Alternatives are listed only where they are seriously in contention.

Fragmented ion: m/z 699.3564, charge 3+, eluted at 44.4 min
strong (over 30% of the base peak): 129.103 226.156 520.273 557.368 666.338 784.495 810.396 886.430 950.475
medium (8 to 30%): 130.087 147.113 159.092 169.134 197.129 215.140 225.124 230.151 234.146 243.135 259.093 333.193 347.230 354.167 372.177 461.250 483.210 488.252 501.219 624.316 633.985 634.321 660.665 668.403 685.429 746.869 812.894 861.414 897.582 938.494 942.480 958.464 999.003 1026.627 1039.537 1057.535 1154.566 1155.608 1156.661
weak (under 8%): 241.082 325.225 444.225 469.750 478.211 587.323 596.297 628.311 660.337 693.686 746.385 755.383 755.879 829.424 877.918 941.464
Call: VPKFDQNLDTKWYQWK
Probability correct: 99%
Modified residues: none
Formula: C100H142N24O26
Calculated monoisotopic mass: 2095.0527 Da
Precursor error: -2.5 ppm
Matched intensity: 67%
Source protein: Cathepsin L2 (CTSV, O60911)
Species: Homo sapiens
Ion assignments: 129.103 (y1-H2O+), 130.087 (y1-NH3+), 147.113 (y1+), 159.092 (imm. W), 169.134 (a2+), 197.129 (b2+), 226.156 (int(PK)), 230.151 (int(TK)), 325.225 (b3+), 333.193 (y2+), 444.225 (y3-NH3+), 461.250 (y3+), 469.750 (y6++), 478.211 (int(WYQ)), 488.252 (int(PKFD)), 520.273 (y7++), 587.323 (b5+), 624.316 (y4+), 633.985 (y14+++), 634.321 (y14+++ iso1), 666.338 (y15+++), 693.686 (precursor-NH3+++), 746.869 (y11-NH3++), 755.383 (y11++), 755.879 (y11++ iso1), 810.396 (y5+), 812.894 (y12++), 829.424 (b7+), 877.918 (y13-NH3++), 886.430 (y13++), 938.494 (y6+), 941.464 (y14-H2O++), 950.475 (y14++), 999.003 (y15++), 1039.537 (y7+), 1057.535 (b9+), 1154.566 (y8+)

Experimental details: Organism(s): Homo sapiens. Peptides were fragmented with HCD.